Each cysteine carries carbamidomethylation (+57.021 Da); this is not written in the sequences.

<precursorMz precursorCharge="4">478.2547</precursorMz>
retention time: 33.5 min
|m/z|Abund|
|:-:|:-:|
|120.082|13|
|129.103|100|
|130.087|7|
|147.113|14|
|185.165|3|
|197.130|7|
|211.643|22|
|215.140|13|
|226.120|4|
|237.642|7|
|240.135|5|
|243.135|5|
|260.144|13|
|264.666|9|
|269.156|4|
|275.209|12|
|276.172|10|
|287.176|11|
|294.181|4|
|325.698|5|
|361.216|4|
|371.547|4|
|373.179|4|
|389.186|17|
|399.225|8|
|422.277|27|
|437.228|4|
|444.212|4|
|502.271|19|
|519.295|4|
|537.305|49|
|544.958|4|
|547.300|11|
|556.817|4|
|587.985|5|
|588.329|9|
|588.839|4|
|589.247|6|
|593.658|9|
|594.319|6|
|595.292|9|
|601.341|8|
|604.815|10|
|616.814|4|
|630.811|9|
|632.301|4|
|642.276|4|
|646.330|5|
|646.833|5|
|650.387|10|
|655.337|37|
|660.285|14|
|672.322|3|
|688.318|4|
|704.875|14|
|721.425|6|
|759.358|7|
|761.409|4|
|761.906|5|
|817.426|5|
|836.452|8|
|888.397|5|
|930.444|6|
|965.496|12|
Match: MKEIVTDKEDALDFKK 99%
PTMs: none
Monoisotopic mass: 1908.9867 Da
Error: +1.6 ppm
Matched intensity: 77%
Cleavages seen: 15 of 15
Taxon: Homo sapiens
Precursor neutral mass: 1908.990 Da
Order not shown by the fragments: none
Explained peaks: 120.082 = imm F; 129.103 = y(1)-H2O; 130.087 = y(1)-NH3; 147.113 = y(1); 211.643 = y(3)²⁺; 215.140 = internal EI-CO; 243.135 = internal EI; 260.144 = b(2); 269.156 = y(4)²⁺; 275.209 = y(2); 276.172 = internal FK; 325.698 = y(5)²⁺; 361.216 = y(6)²⁺; 389.186 = b(3); 422.277 = y(3); 437.228 = y(11)³⁺; 444.212 = internal KEDA; 502.271 = b(4); 519.295 = y(4)-H2O; 537.305 = y(4); 547.300 = y(9)²⁺; 593.658 = y(15)³⁺; 595.292 = b(10)²⁺; 601.341 = b(5); 604.815 = y(10)²⁺; 630.811 = b(11)²⁺; 646.330 = y(11)-H2O²⁺; 646.833 = y(11)-NH3²⁺; 650.387 = y(5); 655.337 = y(11)²⁺; 704.875 = y(12)²⁺; 721.425 = y(6); 761.409 = y(13)²⁺; 761.906 = y(13)²⁺ 13C; 817.426 = b(7); 836.452 = y(7); 965.496 = y(8)

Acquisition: The sample analysed here came from Homo sapiens. Fragmentation = HCD.